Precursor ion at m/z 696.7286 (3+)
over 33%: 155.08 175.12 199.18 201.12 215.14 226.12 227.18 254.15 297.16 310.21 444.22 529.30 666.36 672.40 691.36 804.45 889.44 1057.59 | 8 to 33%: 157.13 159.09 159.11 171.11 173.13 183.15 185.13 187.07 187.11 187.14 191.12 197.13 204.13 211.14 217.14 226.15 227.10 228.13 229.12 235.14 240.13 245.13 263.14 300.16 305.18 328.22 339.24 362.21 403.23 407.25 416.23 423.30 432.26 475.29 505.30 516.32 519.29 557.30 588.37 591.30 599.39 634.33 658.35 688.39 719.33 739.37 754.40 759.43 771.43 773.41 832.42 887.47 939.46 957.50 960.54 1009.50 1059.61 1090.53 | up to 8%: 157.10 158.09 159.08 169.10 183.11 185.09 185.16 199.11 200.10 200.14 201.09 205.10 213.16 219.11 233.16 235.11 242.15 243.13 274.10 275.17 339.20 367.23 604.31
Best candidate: IITLFPQAFPGVLGESLTGK (almost certain)
Modifications: none
Mass error: -1.3 ppm
Cleavages seen: 11 of 19
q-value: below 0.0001
Source protein: tRNA (guanine-N(1)-)-methyltransferase (trmD, Q5LNE6)
Location: 15-34
Measured neutral mass: 2087.164 Da
Residues whose order the peaks leave open: L4-F5, P6-F9, G11-V12, S16-L17, G19-K20
Fragment matches:
y2-NH3: 187.11
a2: 199.18
y4-NH3²⁺: 201.12
y2: 204.13
b2: 227.18
int. PGV: 254.15
int. GES: 274.10
int. PQA: 297.16
int. LGE: 300.16
y3: 305.18
b3-H2O: 310.21
b3: 328.22
int. TLF: 362.21
int. PGVL: 367.23
b4-H2O: 423.30
int. FPQA: 444.22
int. ITLF: 475.29
y5: 505.30
y11²⁺: 529.30
b5: 588.37
y6: 634.33
y7: 691.36
y8: 804.45
y10: 960.54
y11: 1057.59

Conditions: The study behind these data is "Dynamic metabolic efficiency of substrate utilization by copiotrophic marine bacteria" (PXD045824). The study covers Alteromonas macleodii and Ruegeria pomeroyi DSS-3. Two copiotrophic marine bacteria, Ruegeria pomeroyi DSS-3 and Alteromonas macleodii MIT1002, were grown in batch culture on glucose, acetate, or both at equal carbon equivalents. Growth, uptake, respiration and gene and protein expression were followed through the growth cycle to understand determinants of bacterial growth and carbon use efficiency. Proteomes of biological triplicates were measured by label-free LC-MS/MS. Recorded for this sample: strain: DSS-3; material: cells; medium: acetate. Enzyme: trypsin. Instrument | Orbitrap Fusion.